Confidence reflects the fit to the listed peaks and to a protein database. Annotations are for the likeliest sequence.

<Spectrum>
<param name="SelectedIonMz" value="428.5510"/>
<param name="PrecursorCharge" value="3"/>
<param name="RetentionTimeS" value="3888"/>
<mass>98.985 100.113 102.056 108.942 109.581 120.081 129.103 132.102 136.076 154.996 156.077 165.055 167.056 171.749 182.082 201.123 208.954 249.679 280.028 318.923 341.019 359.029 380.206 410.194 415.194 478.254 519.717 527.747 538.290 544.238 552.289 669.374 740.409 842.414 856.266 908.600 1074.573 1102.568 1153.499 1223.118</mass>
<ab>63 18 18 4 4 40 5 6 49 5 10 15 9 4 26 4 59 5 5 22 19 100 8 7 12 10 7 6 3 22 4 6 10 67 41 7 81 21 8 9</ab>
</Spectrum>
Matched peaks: [(182.082, "y1"), (669.374, "y5"), (740.409, "y6"), (415.194, "b3"), (544.238, "b4"), (842.414, "b7"), (478.254, "b8^2"), (1102.568, "b9"), (1074.573, "a9"), (102.056, "immonium E"), (120.081, "immonium F"), (136.076, "immonium Y")]
Putative peptide: REEEAARLFY (0.99)
Bonds covered: 6 of 9
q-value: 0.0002
From protein: Tribbles homolog 2 (TRIB2, Q92519)
Location: 148-157
Taxon: Homo sapiens
Observed mass: 1282.631 Da
Order taken from the database: R1-E3, A6-R7

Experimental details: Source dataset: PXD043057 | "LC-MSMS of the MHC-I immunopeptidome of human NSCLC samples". Biological source: Homo sapiens. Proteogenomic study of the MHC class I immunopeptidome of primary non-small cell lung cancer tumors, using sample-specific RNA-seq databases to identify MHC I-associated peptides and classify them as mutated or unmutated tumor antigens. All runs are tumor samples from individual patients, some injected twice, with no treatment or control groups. Conditions of this sample: material: lung tumor tissue; clinical group: non-small cell lung carcinoma; extract: MHC class I immunoprecipitation (W6/32), eluted peptides. Note that the peptides were measured with no protease digestion. Instrument | orbitrap.